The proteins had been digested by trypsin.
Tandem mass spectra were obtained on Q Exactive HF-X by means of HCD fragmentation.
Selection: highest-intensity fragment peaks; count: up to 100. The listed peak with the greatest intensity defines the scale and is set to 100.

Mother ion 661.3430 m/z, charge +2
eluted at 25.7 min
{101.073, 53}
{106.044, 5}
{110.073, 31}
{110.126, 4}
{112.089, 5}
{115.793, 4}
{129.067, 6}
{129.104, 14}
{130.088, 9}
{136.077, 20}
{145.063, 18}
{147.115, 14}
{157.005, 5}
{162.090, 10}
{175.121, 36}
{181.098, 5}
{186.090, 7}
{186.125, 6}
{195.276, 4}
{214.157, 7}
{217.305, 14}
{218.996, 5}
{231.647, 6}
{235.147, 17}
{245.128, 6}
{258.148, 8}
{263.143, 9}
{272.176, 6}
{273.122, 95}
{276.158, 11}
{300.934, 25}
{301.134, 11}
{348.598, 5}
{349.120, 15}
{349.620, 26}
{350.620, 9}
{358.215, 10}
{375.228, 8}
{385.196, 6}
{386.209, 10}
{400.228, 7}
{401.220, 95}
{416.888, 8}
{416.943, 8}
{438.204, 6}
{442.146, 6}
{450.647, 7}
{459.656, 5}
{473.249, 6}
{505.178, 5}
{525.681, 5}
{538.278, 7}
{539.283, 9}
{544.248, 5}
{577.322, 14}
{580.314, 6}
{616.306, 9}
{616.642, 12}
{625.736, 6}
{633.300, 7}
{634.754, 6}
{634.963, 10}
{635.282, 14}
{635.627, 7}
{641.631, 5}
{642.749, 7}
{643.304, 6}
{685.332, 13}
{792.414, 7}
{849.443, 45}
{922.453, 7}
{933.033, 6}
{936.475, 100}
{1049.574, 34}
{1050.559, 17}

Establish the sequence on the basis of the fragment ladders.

With a charge of 2+, the precursor at m/z 661.3430 amounts to 1320.671 Da as a neutral molecule.

In the y series, reading runs from the C-terminus and begins at water plus a proton (19.018):
y1 147.115: +128.097 = K
y2 276.158: +129.043 = E
y3 375.228: +99.070 = V
y5 577.322: +202.094 = a gap that fits A + M, or C + V, or T + T (order open)
y7 792.414: +215.092 = a gap that fits N + T, or Q + S (order open)
y8 849.443: +57.029 = G
y9 936.475: +87.032 = S
y10 1049.574: +113.099 = L/I
Delta mass, final y ion to intact peptide (MH+): 272.10 = a stretch that the mass alone does not identify

b series, N-terminal end first, starting from the mass of a proton (1.007):
b2 145.063: +144.056 = a gap that fits G + S (order open)
b3 273.122: +128.059 = Q
b4 386.209: +113.087 = L/I
b5 473.249: +87.040 = S

Partial sequence: (144.056 Da)QLSG(215.092 Da)(202.094 Da)VEK. I and L are not distinguished.

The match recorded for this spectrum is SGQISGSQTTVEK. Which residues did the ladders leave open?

Gap 144.056 -> SG (144.053)
Gap 215.092 -> SQ (215.091)
Gap 202.094 -> TT (202.095)
Its calculated mass is 1320.652 Da, and the precursor gives 1320.671.

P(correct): 0.99
What each peak is:
y9: 936.475
b3: 273.122
imm(Q): 101.073
y8: 849.443
y10: 1049.574
b2: 145.063
y1-H2O: 129.104
y5: 577.322
y1: 147.115
y2: 276.158
a4: 358.215
b4: 386.209
y1-NH3: 130.088
y2-H2O: 258.148
y3: 375.228
y7: 792.414
y11-H2O 2+: 580.314
b5: 473.249
a3: 245.128